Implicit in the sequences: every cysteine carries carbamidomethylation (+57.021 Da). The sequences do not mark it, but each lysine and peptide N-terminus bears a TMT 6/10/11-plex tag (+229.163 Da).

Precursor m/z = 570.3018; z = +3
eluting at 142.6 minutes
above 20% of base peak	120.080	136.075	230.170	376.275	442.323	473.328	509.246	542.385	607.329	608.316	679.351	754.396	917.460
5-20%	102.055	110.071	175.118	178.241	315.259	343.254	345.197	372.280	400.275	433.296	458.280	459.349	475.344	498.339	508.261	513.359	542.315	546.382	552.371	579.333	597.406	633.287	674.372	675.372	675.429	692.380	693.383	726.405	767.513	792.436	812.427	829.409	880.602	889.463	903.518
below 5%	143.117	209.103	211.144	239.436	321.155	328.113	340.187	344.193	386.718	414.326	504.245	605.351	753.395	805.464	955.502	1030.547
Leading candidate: DYVFYLAVGNYR
Confidence: 0.99
Next best: -
PTMs: only the fixed ones | Chemical formula: C79[13C]4H118N17[15N]O21 | Monoisotopic mass: 1707.8823 Da | Intensity explained: 43% | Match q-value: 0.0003 | Protein: Fission, mitochondrial 1 (FIS1, A0ABI7W8W4)
Annotated peaks:
F immonium 120.080
Y immonium 136.075
y1 175.118
cleaved tag 230.170
y2-17 321.155
b1 345.197
b2 508.261
y4 509.246
a3 579.333
b3 607.329
y5 608.316
y6 679.351
a4 726.405
b4 754.396
y7 792.436
a5 889.463
b5 917.460
y8 955.502
b6 1030.547

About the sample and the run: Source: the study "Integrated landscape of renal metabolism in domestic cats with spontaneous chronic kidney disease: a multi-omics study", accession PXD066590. This sample is of Felis catus origin. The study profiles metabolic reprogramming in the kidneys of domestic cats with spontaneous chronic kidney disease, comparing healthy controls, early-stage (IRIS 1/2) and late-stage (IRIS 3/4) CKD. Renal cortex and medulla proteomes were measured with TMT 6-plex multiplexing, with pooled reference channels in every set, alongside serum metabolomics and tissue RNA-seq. Digest: trypsin. MS used: Orbitrap Fusion Lumos.